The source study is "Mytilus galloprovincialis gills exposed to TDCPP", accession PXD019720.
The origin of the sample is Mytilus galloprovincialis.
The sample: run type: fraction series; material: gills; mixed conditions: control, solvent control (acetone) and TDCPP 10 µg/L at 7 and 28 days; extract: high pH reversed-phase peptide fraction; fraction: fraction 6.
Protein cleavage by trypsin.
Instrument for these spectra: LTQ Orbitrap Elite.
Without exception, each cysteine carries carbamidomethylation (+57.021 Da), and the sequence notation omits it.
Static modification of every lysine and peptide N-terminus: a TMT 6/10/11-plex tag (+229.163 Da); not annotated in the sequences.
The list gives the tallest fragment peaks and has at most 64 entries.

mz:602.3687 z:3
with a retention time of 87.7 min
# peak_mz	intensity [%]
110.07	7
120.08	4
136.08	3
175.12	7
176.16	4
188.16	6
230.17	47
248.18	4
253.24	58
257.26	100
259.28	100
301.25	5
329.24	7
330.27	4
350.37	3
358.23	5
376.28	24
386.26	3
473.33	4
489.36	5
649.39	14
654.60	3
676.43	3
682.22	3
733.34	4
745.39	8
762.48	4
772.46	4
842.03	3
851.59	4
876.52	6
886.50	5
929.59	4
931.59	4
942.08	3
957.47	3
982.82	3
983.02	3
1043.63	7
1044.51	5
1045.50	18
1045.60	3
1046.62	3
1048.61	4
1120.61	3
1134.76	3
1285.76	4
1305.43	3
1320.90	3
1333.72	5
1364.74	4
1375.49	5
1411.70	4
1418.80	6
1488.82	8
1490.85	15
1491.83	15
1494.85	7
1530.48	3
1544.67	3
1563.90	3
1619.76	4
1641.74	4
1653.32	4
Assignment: VKNENICIK, 90%
Share of listed intensity explained: 20%
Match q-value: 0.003
Neutral mass: 1804.084 Da
Labelled peaks: 230.17 -> tag ion; 301.25 -> a(1); 329.24 -> b(1); 376.28 -> y(1); 489.36 -> y(2); 649.39 -> y(3); 762.48 -> y(4); 876.52 -> y(5); 929.59 -> b(4); 1043.63 -> b(5)